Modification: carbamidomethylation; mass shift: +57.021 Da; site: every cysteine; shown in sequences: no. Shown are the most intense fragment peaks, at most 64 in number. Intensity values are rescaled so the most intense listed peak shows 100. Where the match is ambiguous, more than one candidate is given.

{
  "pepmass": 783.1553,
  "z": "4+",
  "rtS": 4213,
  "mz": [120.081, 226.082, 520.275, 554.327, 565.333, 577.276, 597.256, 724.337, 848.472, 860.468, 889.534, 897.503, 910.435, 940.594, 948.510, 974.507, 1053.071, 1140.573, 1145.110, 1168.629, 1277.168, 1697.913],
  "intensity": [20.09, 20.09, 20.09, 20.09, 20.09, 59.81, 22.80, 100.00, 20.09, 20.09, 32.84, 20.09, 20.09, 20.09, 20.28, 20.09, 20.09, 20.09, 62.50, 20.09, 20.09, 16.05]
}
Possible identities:
  [Gln->pyro-Glu]-QVIASDLVLHHPHALTLFEDSVFWTDR | about even
Neutral mass: 3128.592 Da
Labelled peaks: 577.276 = y(4)+; 724.337 = y(5)+; 910.435 = y(7)+; 1053.071 = b(19)++; 1277.168 = b(23)++; 1697.913 = b(16)-H2O+; 1145.110 = b(21)-H2O++; 120.081 = immonium F

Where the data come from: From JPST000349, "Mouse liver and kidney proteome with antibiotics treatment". Sampled organism(s): Mus musculus. Peptides were generated by digestion with trypsin. Instrument = TripleTOF 5600.